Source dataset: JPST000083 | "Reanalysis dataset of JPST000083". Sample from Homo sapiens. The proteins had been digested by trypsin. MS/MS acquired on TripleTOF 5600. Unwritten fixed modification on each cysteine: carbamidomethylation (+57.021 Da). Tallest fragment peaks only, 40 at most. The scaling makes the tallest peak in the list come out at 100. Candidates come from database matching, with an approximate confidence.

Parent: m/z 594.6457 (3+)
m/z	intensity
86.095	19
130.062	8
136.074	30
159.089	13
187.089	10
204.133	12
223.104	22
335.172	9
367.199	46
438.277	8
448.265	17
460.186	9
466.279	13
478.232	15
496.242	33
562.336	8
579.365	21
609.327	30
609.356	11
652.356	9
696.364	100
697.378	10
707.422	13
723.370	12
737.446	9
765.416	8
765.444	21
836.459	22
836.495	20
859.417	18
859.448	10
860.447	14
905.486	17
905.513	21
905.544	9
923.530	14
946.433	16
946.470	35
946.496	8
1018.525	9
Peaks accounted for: y2 +GK 204.133, y3 +Y 367.199, y4 +E 496.242, y5 +L 609.327, y6 +S 696.364, y7 +Y 859.417, y8 +S 946.470, b7 765.416, b8 +A 836.459, y4-H2O 478.232, b9-H2O 905.486, Imm-L/I 86.095, Imm-Y 136.074
Candidate sequences: {"LPGPTLWASYSLEYGK": "confident, 99%"}
PTMs: none
Formula: C85H124N18O24
Theoretical neutral mass: 1780.9036 Da
Error: +6.5 ppm
Backbone bonds with an ion: 8 of 15
Species: Homo sapiens